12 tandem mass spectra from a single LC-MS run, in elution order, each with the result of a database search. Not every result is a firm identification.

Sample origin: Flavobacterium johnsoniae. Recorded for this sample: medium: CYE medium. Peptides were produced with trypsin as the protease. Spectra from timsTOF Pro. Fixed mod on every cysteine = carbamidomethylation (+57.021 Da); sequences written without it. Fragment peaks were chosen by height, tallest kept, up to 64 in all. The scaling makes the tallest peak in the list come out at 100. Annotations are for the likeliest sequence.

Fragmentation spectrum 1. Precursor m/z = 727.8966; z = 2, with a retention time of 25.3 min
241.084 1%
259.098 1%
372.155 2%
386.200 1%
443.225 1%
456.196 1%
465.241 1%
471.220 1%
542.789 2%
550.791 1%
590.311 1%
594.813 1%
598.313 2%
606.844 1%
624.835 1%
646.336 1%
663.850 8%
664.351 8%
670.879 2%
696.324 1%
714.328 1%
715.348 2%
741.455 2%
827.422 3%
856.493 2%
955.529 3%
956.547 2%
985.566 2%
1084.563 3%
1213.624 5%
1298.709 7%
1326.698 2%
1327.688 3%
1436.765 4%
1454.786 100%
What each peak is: no ion series assigned
Peptide call: unidentified

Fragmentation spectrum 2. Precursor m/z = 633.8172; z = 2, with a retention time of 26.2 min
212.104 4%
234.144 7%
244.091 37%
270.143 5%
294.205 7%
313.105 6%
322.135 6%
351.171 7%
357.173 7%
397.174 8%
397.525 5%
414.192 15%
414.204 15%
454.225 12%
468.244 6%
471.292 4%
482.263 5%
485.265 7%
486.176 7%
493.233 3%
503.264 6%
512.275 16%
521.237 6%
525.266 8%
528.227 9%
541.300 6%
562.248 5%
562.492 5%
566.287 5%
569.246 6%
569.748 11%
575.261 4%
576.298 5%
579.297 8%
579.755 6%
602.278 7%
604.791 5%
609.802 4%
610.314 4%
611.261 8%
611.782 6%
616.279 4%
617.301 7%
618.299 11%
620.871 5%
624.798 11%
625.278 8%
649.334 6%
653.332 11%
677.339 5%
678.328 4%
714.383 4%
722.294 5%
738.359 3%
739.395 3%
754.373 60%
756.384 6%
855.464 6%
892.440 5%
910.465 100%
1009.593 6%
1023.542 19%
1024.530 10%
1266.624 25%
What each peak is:
* 910.47 = y9
* 754.37 = y7
* 244.09 = b2
* 1266.62 = prec
* 1023.54 = y10
* 512.28 = y10^2+
* 414.20 = b4
* 454.23 = y4
* 653.33 = y6
* 525.27 = y5
* 397.17 = b4-NH3
* 234.14 = y2
* 357.17 = b3
* 503.26 = y10-H2O^2+
* 892.44 = y9-H2O
* 576.30 = y11^2+
Peptide call: DQLGVTQAGYSK
Match confidence: almost certain

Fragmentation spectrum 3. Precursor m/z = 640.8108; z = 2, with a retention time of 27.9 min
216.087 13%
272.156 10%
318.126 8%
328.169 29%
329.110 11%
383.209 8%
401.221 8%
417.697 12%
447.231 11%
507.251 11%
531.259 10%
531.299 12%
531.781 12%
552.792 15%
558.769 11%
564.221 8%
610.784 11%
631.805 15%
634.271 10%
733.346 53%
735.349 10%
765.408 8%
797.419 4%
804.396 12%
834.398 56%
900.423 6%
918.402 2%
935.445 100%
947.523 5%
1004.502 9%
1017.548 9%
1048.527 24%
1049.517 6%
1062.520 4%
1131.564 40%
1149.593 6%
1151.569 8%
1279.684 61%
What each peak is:
* 935.45 = y8
* 834.40 = y7
* 733.35 = y6
* 1131.56 = y10-H2O
* 328.17 = b3-H2O
* 1048.53 = y9
* 631.81 = prec-H2O^2+
* 417.70 = y7^2+
* 447.23 = b4
* 1149.59 = y10
* 918.40 = y8-NH3
Peptide call: MTLTTSDEQVR
Match confidence: almost certain

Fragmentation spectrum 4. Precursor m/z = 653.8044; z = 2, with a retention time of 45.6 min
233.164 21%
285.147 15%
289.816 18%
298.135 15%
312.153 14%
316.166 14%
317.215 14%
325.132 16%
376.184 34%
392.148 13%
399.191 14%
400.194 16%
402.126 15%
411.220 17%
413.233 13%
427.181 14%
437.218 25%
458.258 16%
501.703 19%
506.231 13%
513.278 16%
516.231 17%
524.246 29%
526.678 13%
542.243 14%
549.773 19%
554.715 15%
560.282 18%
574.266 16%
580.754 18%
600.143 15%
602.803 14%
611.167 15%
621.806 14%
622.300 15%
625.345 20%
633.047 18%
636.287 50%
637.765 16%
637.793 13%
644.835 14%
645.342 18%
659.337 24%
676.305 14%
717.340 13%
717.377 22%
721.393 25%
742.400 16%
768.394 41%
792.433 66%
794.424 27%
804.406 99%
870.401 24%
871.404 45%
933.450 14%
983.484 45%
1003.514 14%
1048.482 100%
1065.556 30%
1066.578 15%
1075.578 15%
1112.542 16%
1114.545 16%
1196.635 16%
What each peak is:
* 983.48 = y9
* 524.25 = b5
* 437.22 = b4
* 870.40 = y8
* 580.75 = b11^2+
* 621.81 = prec-CH4SO^2+
* 317.22 = y3
* 506.23 = b5-H2O
Peptide call: GHELSN[Deamidated]GM[Oxidation]FGIK
Match confidence: about even

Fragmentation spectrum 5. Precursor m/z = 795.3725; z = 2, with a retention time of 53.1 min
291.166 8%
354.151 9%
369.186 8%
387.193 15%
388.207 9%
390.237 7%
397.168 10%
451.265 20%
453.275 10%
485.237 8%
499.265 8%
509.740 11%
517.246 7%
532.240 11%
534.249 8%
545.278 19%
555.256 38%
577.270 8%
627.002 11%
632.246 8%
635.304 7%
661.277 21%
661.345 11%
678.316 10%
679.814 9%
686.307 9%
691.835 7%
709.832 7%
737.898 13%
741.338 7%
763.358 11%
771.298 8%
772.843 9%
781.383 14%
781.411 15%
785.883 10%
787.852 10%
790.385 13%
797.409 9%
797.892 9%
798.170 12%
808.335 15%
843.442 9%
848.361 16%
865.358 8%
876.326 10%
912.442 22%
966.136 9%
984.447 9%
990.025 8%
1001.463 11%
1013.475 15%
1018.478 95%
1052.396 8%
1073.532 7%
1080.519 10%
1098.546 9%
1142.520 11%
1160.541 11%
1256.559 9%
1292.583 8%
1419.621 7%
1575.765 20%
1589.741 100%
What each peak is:
* 912.44 = y7
* 661.28 = b6-NH3
* 451.27 = y3
* 1013.48 = y8
* 781.38 = y6
* 1142.52 = y9
* 678.32 = b6
* 1256.56 = y10
* 577.27 = b5
* 1419.62 = y11
Peptide call: LGYNETMTNN[Deamidated]YLR
Match confidence: more likely than not
Not ruled out: LGYNETMTN[Deamidated]NYLR (less likely)
Positional isomers that this scan does not fully resolve.

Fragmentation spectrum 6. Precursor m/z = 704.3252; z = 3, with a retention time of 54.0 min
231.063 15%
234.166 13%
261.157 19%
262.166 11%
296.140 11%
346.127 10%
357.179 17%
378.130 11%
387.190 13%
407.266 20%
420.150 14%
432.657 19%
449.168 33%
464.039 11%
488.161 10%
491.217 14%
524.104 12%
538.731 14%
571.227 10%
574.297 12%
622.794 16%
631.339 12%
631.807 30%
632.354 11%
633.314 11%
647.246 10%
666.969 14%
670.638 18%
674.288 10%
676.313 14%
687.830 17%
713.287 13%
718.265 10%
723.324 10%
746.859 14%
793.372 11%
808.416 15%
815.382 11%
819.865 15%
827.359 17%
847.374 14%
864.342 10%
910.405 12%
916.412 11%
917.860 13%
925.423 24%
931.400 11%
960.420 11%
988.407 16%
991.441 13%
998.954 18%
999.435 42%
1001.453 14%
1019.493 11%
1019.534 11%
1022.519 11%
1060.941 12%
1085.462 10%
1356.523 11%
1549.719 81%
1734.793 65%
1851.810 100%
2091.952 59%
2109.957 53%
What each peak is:
* 1549.72 = y14
* 999.44 = y18^2+
* 449.17 = int(FDDA)
* 631.81 = y11^2+
* 407.27 = y3
* 261.16 = b2
* 622.79 = y11-H2O^2+
* 491.22 = b4
* 746.86 = y13^2+
* 917.86 = b17-NH3^2+
* 574.30 = y10^2+
* 1019.53 = y9
* 378.13 = int(FDD)
* 488.16 = int(EN[Deamidated]QD)
* 346.13 = int(TEN[Deamidated])
Peptide call: IFDDAGTEN[Deamidated]QDTTAHSFLK
Match confidence: highly likely
Not ruled out: IFDDAGTENQ[Deamidated]DTTAHSFLK (less likely)
Positional isomers that this scan does not fully resolve.

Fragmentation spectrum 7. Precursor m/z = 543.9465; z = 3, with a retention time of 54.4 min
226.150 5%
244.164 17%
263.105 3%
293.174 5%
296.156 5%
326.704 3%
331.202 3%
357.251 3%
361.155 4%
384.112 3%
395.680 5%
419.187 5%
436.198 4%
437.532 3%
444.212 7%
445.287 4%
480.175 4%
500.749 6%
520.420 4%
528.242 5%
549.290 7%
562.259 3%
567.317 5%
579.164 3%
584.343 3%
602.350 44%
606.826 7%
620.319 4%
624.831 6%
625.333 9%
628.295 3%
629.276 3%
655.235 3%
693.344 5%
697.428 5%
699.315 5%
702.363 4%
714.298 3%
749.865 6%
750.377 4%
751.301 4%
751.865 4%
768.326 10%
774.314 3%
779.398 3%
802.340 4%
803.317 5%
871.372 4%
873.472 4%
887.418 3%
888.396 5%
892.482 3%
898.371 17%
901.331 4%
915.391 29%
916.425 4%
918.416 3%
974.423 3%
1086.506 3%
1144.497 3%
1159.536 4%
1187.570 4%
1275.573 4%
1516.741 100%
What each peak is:
* 1516.74 = y14
* 602.35 = y6
* 915.39 = b8
* 244.16 = y2
* 898.37 = b8-NH3
* 768.33 = b7
* 625.33 = y11^2+ 13C
* 624.83 = y11^2+
* 749.87 = y14-H2O^2+
* 567.32 = y10^2+
* 697.43 = y7-H2O
* 480.18 = b5-NH3
* 751.30 = b7-NH3
* 628.30 = b12-H2O^2+
* 357.25 = y3
* 384.11 = int(D[Dehydrated]GND)
* 584.34 = y6-H2O
Peptide call: ID[Dehydrated]GNDRDFLGTSLPK
Match confidence: more likely than not
Not ruled out: IDGND[Dehydrated]RDFLGTSLPK (less likely)
Positional isomers that this scan does not fully resolve.

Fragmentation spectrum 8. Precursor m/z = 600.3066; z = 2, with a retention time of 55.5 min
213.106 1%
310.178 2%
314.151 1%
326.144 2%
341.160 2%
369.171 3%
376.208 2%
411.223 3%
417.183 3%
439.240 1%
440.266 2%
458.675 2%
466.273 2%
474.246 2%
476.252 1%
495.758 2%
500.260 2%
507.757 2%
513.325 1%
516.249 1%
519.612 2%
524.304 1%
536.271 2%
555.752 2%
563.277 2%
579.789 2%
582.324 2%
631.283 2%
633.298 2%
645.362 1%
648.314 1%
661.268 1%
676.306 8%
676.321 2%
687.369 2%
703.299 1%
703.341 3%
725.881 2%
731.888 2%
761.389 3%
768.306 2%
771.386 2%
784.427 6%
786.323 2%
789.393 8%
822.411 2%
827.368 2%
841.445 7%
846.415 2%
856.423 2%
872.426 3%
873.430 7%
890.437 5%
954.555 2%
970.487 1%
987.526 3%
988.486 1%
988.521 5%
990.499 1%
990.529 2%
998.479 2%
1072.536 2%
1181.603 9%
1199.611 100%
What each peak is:
* 1199.61 = prec
* 789.39 = b7
* 676.31 = b6
* 841.45 = y7
* 873.43 = b8-NH3
* 784.43 = y6
* 890.44 = b8
* 988.52 = y8
* 411.22 = y3
* 872.43 = b8-H2O
* 687.37 = y5
* 536.27 = y9^2+
* 341.16 = b3-H2O
* 310.18 = y2
* 771.39 = b7-H2O
* 648.31 = a6
* 970.49 = y8-H2O
* 524.30 = y4
Peptide call: QT[Dehydrated]FGPYLTYK
Match confidence: highly likely

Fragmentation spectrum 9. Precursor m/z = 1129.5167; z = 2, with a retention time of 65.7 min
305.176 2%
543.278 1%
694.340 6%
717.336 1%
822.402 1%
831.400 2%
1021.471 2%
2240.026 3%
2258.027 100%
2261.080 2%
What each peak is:
* 2258.03 = prec
* 694.34 = y6
* 831.40 = y7
* 305.18 = y3
* 1021.47 = y18^2+
* 543.28 = b5
Peptide call: TDVNLDGFSSVYEHPEYSAK
Match confidence: highly likely

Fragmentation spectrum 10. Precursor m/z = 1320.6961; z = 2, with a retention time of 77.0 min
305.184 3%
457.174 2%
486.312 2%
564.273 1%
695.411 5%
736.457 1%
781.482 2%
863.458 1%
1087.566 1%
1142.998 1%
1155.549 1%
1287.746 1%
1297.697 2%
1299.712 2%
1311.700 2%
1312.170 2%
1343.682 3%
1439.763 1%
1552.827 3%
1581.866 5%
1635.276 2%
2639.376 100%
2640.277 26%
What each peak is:
* 2639.38 = prec
* 1581.87 = y16
* 695.41 = b7-H2O
* 1552.83 = b15
* 305.18 = y3
* 1297.70 = y13
* 1311.70 = prec-NH3^2+
* 1087.57 = y11
* 1155.55 = b11-NH3
* 1439.76 = b14
Peptide call: QTVTGIITDENGLPLPGASVIEEGTK via the M+1 peak
Match confidence: about even

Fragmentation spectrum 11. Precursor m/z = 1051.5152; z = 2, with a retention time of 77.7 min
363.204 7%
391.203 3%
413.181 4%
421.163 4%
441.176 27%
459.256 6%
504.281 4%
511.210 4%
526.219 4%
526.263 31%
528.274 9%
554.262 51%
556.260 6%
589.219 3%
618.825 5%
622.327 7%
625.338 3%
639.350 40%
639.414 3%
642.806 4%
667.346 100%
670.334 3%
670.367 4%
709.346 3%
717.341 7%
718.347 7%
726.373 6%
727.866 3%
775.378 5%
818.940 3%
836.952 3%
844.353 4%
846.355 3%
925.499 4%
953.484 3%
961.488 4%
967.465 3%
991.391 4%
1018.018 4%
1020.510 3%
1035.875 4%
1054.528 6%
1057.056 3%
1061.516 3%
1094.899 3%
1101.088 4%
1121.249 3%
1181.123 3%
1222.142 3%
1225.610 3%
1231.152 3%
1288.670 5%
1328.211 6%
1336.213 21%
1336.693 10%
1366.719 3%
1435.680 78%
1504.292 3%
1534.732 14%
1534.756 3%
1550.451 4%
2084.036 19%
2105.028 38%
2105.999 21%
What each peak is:
* 667.35 = b6
* 1435.68 = y12
* 554.26 = b5
* 639.35 = a6
* 526.26 = a5
* 441.18 = int(GGYY)
* 718.35 = y12^2+
* 363.20 = a4
* 726.37 = y6
* 391.20 = b4
* 1061.52 = y9
* 709.35 = y6-NH3
* 625.34 = y5
Peptide call: IGGYYIPNYTSFTSYLSR
Match confidence: more likely than not

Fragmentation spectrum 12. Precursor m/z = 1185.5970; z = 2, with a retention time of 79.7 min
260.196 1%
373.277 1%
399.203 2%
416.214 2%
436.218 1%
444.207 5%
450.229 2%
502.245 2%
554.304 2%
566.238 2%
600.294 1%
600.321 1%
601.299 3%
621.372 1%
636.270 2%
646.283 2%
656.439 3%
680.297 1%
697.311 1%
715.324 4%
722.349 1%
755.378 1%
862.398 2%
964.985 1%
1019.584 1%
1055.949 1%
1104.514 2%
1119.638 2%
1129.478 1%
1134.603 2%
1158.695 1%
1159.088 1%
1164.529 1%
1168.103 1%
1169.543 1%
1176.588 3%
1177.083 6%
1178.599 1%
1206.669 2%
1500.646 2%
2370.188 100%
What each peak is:
* 2370.19 = prec
* 1177.08 = prec-NH3^2+
* 444.21 = b5
* 715.32 = b8
* 1176.59 = prec-H2O^2+
* 656.44 = y6
* 862.40 = b9
* 1119.64 = y10
* 1206.67 = y11
* 416.21 = a5
* 373.28 = y3
* 600.29 = b7
* 1164.53 = b12
* 260.20 = y2
* 697.31 = b8-H2O
Peptide call: N[Deamidated]GTGIGVDFSTNSTFNTPVSLLK
Match confidence: highly likely